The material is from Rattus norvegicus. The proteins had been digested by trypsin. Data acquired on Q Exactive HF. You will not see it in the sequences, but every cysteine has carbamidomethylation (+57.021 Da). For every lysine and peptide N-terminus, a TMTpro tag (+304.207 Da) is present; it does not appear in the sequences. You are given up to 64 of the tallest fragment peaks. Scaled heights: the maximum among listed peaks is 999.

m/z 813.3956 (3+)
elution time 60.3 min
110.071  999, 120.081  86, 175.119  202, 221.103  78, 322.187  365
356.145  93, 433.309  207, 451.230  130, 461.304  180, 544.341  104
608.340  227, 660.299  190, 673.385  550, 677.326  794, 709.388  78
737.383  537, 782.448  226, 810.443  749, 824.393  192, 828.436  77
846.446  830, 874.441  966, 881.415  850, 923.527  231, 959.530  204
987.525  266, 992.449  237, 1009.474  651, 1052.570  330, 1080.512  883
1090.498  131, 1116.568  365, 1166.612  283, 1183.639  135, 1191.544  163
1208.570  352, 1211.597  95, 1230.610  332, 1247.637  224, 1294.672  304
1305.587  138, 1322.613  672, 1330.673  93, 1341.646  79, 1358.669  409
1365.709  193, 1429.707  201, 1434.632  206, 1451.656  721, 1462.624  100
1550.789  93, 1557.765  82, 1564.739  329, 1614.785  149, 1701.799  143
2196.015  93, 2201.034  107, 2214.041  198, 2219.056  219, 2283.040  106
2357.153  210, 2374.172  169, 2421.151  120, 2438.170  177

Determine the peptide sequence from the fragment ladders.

Since the precursor at m/z 813.3956 has charge 3+, its neutral mass is 2437.165 Da.

y ladder as read from the C-terminus, with water plus a proton (19.018) as the base:
y1 175.119: +156.101 = R
y2 322.187: +147.068 = F
y3 451.230: +129.043 = E
y5 677.326: +226.096 = perhaps E + P (order unknown)
y6 824.393: +147.067 = F
y7 881.415: +57.022 = G
y8 1009.474: +128.059 = Q
y9 1080.512: +71.038 = A
y10 1208.570: +128.058 = Q
y11 1322.613: +114.043 = N
y12 1451.656: +129.043 = E
y13 1564.739: +113.083 = L/I
y14 1701.799: +137.060 = H
From the final y ion to the full peptide (MH+): 736.37 = an unassigned stretch

b ions, from the N-terminus, starting at a proton (1.007):
b? 461.304: +460.297 = perhaps R, or G + V, after taking off the terminal +304.21 (order unknown)
b? 608.340: +147.036 = M(+15.99)
b? 737.383: +129.043 = E
b? 874.441: +137.058 = H
b? 987.525: +113.084 = L/I
b? 1116.568: +129.043 = E
b? 1230.610: +114.042 = N
b? 1358.669: +128.059 = Q
b? 1429.707: +71.038 = A
b? 1557.765: +128.058 = Q
b? 1614.785: +57.020 = G

Reading, N- to C-terminus: {460.297}M[Oxidation]EHLENQAQGF{226.096}EFR (unresolved stretches are given as masses). Leu and Ile weigh the same, so both are written L.

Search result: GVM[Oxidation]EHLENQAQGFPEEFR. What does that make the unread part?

- [TMTpro]-GV: calculated 460.297, observed 460.297
- PE: calculated 226.095, observed 226.096
Its calculated mass is 2437.166 Da, and the precursor gives 2437.165.

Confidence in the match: confident, 99%
Assigned peaks: 110.071 imm(H), 874.441 b5, 1080.512 y9, 881.415 y7, 846.446 a5, 677.326 y5, 810.443 b5-CH4SO, 1451.656 y12, 1322.613 y11, 1009.474 y8, 673.385 b4-CH4SO, 737.383 b4, 1358.669 b9, 322.187 y2, 1116.568 b7, 1208.570 y10, 1230.610 b8, 1052.570 b7-CH4SO, 1564.739 y13, 1294.672 b9-CH4SO, 1166.612 b8-CH4SO, 987.525 b6, 992.449 y8-NH3, 923.527 b6-CH4SO, 608.340 b3, 433.309 a2, 1434.632 y12-NH3, 959.530 a6, 175.119 y1, 1429.707 b10, 1365.709 b10-CH4SO, 824.393 y6, 660.299 y5-NH3, 461.304 b2, 2438.170 precursor, 1191.544 y10-NH3, 1614.785 b12, 1701.799 y14, 1305.587 y11-NH3, 451.230 y3, 544.341 b3-CH4SO, 1550.789 b12-CH4SO, 1330.673 a9, 356.145 internal-PEE, 120.081 imm(F), 1557.765 b11, 1341.646 b9-NH3, 709.388 a4